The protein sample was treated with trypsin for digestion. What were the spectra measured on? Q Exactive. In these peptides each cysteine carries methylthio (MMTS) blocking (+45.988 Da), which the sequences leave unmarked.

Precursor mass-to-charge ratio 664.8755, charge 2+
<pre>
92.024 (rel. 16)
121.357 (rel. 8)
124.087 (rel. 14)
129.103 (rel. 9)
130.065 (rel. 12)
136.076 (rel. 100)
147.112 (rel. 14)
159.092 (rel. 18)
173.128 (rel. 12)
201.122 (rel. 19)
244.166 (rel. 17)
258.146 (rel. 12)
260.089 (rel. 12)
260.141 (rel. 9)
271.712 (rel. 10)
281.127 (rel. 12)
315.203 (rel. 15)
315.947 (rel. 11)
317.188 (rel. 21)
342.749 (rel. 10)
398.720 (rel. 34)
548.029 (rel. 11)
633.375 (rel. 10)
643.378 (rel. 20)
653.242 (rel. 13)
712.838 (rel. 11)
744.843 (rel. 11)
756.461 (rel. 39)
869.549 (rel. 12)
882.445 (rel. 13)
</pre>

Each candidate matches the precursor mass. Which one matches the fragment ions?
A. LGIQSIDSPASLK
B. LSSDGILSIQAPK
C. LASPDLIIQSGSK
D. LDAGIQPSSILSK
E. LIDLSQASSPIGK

B, peptide LSSDGILSIQAPK. Matched b and y ions: 1 for A, 7 for B, 1 for C, 1 for D and 1 for E.

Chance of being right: 99%
Assigned peaks:
129.103,y1-H2O
147.112,y1
173.128,a2
201.122,b2
244.166,y2
260.089,int. SDG
315.203,y3
643.378,y6
756.461,y7
869.549,y8